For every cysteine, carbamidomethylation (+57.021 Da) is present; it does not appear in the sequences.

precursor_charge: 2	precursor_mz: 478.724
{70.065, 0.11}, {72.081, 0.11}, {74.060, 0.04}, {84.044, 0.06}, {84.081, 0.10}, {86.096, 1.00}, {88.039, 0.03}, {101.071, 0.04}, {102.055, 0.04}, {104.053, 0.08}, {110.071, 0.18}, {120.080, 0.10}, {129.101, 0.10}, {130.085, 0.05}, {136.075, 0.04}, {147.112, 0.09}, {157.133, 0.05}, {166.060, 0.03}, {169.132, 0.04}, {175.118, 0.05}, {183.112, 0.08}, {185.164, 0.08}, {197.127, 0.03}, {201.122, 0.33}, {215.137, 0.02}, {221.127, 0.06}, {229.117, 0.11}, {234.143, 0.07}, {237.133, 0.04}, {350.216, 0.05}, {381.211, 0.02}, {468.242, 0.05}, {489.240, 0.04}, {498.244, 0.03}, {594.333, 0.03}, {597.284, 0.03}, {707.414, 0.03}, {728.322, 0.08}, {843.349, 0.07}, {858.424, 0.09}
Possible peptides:
  LDMESFSK (secure)
Molecular formula: C41H65N9O15S | Monoisotopic mass: 955.4321 Da | Backbone bonds with an ion: 7 of 7 | Protein: VWFD domain-containing protein (A0A671UB16) | Position in protein: 182-189 | Taxon: Sparus aurata | Residues the ladder does not order: none
Matched peaks: imm(L/I) at 86.096, a2 at 201.122, b2 at 229.117, imm(F) at 120.080, y1-H2O at 129.101, imm(K-NH3) at 84.081, y1 at 147.112, imm(M) at 104.053, y6 at 728.322, y7 at 843.349, y2 at 234.143, imm(E-H2O) at 84.044, y1-NH3 at 130.085, y4 at 468.242, imm(E) at 102.055, y5 at 597.284, imm(D) at 88.039, y3 at 381.211

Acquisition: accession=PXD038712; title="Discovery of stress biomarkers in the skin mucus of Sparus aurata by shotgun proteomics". Sample: Sparus aurata. Sample conditions: material: skin mucus; treatment: repeated net-handling. Cleaved with trypsin. The mass spectrometer was Q Exactive.